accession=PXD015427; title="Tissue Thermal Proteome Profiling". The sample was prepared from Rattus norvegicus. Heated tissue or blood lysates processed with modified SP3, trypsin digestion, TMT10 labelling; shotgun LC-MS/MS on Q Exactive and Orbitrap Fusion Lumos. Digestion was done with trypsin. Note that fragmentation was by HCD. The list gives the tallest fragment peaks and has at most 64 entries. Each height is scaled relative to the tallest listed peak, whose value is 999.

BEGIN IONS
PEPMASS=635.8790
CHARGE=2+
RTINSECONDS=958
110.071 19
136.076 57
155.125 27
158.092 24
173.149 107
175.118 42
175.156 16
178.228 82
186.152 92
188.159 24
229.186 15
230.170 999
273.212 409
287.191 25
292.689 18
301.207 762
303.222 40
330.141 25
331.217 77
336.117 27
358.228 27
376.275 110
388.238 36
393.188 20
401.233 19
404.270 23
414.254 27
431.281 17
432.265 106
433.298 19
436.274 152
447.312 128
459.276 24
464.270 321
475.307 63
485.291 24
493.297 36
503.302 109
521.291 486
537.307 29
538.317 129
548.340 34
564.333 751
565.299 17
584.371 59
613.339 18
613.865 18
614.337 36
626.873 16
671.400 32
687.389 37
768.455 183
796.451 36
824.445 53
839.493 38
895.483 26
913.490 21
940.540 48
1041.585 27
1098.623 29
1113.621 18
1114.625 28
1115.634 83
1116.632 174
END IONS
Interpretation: [+229.1629]-TTAPSHAK[+229.1629] (0.99)
Molecular formula: C50[13C]8H97N13[15N]2O16
Error: -1.0 ppm
Intensity explained: 34%
Bonds covered: 7 of 7
Protein match: Serine/threonine-protein phosphatase 1 regulatory subunit 10 (Ppp1r10, O55000)
Measured neutral mass: 1269.743 Da
Interpreted peaks:
y1	376.275
y2	447.312
y3	584.371
y4	671.400
y5	768.455
y6	839.493
y7	940.540
b1	331.217
b2	432.265
b3	503.302
b5	687.389
b6	824.445
b7	895.483
b2-H2O	414.254
b3-H2O	485.291
a1	303.222
a2	404.270
a3	475.307
a6	796.451
prec-H2O++	626.873
immonium H	110.071
intact tag	230.170